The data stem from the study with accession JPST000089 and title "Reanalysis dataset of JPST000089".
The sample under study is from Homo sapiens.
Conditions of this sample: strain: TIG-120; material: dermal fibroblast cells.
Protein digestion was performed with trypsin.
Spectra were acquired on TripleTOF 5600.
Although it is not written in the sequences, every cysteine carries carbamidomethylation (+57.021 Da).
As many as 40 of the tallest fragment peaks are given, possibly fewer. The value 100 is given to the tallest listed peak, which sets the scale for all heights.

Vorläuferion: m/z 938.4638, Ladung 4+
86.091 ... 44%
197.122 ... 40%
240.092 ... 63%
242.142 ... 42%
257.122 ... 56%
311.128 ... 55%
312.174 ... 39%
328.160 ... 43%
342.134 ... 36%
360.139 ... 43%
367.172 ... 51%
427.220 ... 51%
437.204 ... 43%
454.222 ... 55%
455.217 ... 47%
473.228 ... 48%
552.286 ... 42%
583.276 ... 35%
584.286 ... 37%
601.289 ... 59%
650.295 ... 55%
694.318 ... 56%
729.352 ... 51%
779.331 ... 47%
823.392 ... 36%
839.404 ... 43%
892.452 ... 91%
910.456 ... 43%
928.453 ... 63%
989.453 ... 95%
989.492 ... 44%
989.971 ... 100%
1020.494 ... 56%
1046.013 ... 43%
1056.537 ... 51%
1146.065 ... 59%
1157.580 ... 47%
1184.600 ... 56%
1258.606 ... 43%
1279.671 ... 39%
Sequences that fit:
* EETLQQQAQQLYSLLGQFNCLTHQLECTQNK, probability 90%
Calculated monoisotopic mass: 3749.7778 Da
Precursor error: +12.9 ppm
Bonds covered: 13 of 30
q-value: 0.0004
Neutral mass: 3749.826 Da
Order taken from the database: E1-T3, Q7-A8, Q9-Y12, S13-L14, G16-F18, N19-L21, T22-H23, Q24-L25, C27-K31
Assigned peaks: [(650.295, "y5+"), (779.331, "y6+"), (1020.494, "y8+"), (1258.606, "y10+"), (823.392, "y13++"), (989.453, "y16++"), (1046.013, "y17++"), (1146.065, "y19++"), (360.139, "b3+"), (473.228, "b4+"), (601.289, "b5+"), (729.352, "b6+"), (928.453, "b8+"), (342.134, "b3-H2O+"), (455.217, "b4-H2O+"), (583.276, "b5-H2O+"), (839.404, "b7-H2O+")]